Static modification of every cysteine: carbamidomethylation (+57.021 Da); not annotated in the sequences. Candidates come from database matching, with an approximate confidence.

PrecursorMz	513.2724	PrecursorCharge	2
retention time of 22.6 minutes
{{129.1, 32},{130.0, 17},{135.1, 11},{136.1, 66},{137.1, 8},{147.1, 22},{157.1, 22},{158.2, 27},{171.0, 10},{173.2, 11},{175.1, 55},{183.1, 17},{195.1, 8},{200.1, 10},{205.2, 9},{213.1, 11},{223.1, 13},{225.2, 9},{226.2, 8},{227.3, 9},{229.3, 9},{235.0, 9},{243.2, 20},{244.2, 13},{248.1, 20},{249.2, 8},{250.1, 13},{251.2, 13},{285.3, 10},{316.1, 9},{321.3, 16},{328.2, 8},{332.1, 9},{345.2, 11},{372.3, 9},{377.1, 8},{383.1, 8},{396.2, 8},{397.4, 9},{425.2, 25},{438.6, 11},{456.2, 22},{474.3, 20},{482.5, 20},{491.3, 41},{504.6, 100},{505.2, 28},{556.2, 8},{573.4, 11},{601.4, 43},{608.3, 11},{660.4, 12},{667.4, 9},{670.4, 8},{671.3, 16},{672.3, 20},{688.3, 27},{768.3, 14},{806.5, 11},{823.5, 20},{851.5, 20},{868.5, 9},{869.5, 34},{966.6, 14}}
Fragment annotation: 175.1 is y1 +R; 425.2 is y3 +SY; 667.4 is y5 +LE; 768.3 is y6 +T; 869.5 is y7 +T; 601.4 is b5; 688.3 is b6 +S; 851.5 is b7 +Y; 157.1 is y1-H2O; 670.4 is b6-H2O; 129.1 is a1; 823.5 is a7; 504.6 is parent-H2O^2+; 136.1 is Y immonium
Best match: RTTLESYR - 0.99
Mods: none; Calculated monoisotopic mass: 1024.5302 Da; Backbone bonds with an ion: 6 of 7; Neutral mass: 1024.530 Da; Stretches of unproven order: L4-E5

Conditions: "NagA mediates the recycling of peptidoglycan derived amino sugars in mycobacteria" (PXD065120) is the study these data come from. Sample organism: Mycolicibacterium smegmatis. The sample: material: whole cells; medium: Middlebrook 7H9; time: mid-exponential phase (OD600 0.8); genotype: nagA deletion mutant. Proteins were proteolysed with trypsin. Measured on Orbitrap Fusion. The fragment scans are low resolution (about ±0.5 m/z).